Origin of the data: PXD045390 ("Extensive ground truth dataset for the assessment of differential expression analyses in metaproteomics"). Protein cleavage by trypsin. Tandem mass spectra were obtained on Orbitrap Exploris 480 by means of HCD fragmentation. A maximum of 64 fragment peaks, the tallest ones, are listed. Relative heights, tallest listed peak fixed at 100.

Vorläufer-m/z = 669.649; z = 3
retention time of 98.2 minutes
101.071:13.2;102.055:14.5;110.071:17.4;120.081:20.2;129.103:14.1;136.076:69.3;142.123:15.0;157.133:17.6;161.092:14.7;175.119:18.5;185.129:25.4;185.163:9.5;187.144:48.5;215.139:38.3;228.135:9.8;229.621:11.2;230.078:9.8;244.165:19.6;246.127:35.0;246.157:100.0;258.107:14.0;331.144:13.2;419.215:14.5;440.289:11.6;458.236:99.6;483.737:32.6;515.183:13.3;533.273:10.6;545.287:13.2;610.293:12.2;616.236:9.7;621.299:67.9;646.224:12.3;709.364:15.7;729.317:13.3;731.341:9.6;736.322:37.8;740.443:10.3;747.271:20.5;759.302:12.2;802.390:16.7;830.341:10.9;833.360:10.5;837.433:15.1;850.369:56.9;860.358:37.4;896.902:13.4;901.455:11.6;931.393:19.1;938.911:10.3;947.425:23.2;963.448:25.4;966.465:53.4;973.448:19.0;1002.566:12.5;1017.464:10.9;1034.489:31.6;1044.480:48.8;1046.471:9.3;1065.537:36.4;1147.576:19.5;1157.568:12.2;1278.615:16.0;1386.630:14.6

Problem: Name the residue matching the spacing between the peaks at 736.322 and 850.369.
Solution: The interval measures 114.047 and matches asparagine (N), residue mass 114.043.

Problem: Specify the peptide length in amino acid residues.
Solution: Residue count: 17.

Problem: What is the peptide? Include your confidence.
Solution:
- ITDDFHMIALNDYPDAR - 99%

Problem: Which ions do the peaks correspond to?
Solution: 175.119 y1, 246.157 y2, 458.236 y4, 229.621 y4++, 621.299 y5, 736.322 y6, 850.369 y7, 963.448 y8, 1034.489 y9, 1147.576 y10, 1278.615 y11, 896.902 y15++, 947.425 y16++, 215.139 b2, 729.317 b6, 860.358 b7, 973.448 b8, 1044.480 b9, 1157.568 b10, 1386.630 b12, 1017.464 y9-NH3, 938.911 y16-NH3++, 187.144 a2, 157.133 IA-CO internal, 185.129 IA internal, 228.135 LN internal, 230.078 ND internal, 110.071 Imm-H, 120.081 Imm-F, 136.076 Imm-Y

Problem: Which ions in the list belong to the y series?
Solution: y1, y2, y4, y5, y6, y7, y8, y9, y10, y11, y15 and y16.

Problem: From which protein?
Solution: Transmembrane protein (RL3767, Q1MCS3, Rhizobium johnstonii), residues 779 to 795; it is shared, with other genes numbering 16.

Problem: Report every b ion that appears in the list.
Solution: b2, b6, b7, b8, b9, b10 and b12.

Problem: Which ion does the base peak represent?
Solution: m/z 246.157 is assigned as y2, that is, the last 2 residues (AR), charge 1+.